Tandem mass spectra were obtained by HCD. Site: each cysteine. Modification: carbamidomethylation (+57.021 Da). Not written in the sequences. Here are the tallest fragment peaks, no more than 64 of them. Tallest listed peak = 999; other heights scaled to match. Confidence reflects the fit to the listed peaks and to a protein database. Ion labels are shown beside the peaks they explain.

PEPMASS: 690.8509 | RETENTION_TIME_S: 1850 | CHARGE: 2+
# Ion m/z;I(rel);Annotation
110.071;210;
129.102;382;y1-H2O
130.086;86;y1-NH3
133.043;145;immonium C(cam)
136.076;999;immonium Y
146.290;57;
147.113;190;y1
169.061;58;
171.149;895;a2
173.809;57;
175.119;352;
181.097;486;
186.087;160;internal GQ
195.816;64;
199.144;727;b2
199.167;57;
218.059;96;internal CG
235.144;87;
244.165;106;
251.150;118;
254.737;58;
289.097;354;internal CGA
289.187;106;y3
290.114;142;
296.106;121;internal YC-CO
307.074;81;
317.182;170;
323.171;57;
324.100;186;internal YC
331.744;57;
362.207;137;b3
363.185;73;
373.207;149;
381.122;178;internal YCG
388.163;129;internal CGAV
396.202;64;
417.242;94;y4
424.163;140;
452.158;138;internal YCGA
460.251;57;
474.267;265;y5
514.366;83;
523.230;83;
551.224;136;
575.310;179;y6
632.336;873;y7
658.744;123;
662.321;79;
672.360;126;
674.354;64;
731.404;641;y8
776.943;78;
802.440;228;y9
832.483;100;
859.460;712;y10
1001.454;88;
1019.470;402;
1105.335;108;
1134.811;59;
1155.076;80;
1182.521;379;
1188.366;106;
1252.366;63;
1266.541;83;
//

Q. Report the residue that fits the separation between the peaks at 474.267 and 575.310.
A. A gap of 101.043 fits threonine (T), residue mass 101.048.

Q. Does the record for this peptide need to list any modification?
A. Nope.

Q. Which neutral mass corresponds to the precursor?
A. Subtract 1.00728 from the m/z and multiply the result by 2: 1379.687 Da.

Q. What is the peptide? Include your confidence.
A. {"VVYCGAVGTGQAAK": "99%"}

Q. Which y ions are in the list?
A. y1, y3, y4, y5, y6, y7, y8, y9 and y10.

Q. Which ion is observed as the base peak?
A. That's immonium Y at m/z 136.076, in other words the immonium ion of tyrosine.